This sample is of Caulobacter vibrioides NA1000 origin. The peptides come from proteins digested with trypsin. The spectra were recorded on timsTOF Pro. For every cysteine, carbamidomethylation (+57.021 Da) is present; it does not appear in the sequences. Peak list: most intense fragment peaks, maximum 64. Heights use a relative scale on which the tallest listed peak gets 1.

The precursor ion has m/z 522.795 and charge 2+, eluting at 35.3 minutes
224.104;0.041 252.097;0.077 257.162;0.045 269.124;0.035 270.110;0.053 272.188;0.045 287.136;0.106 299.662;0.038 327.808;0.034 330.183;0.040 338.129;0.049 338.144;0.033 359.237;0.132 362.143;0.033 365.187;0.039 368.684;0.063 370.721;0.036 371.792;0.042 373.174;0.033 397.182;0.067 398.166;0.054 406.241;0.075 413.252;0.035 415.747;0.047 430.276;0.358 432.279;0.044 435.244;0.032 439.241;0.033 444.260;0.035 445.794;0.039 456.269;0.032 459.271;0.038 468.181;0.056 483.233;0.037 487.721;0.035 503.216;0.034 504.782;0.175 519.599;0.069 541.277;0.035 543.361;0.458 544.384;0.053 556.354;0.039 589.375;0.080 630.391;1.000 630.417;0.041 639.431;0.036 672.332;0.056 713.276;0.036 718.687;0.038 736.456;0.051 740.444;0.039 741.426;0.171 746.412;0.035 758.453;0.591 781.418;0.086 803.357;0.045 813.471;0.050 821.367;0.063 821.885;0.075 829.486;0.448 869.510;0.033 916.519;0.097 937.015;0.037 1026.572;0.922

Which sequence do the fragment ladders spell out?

Converting the precursor at m/z 522.795 (2+) to neutral mass gives 1043.575 Da.

y-ion series, C-terminus onward, starting at 19.018 (water plus a proton):
y ion 359.237: +340.219 = an unread stretch
y ion 430.276: +71.039 = A
y ion 543.361: +113.085 = L/I
y ion 630.391: +87.030 = S
y ion 758.453: +128.062 = Q
y ion 829.486: +71.033 = A
y ion 916.519: +87.033 = S
Difference between MH+ and the last y ion: 128.06 = Q

Combined: QSAQSLA[340.219 Da]. These steps give only the mass of each gap. Read L as L or I.

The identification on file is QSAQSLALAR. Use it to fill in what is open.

340.219 = LAR (calculated 340.222)
The whole peptide comes to 1043.572 Da, against 1043.575 measured.

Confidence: 99%
Interpreted peaks: 269.124 = b_3-H2O | 270.110 = b_3-NH3 | 287.136 = b_3 | 359.237 = y_3 | 370.721 = y_7-H2O²⁺ | 397.182 = b_4-H2O | 398.166 = b_4-NH3 | 406.241 = y_8-H2O²⁺ | 413.252 = y_4-NH3 | 430.276 = y_4 | 543.361 = y_5 | 630.391 = y_6 | 740.444 = y_7-H2O | 741.426 = y_7-NH3 | 758.453 = y_7 | 781.418 = b_8-H2O | 829.486 = y_8 | 916.519 = y_9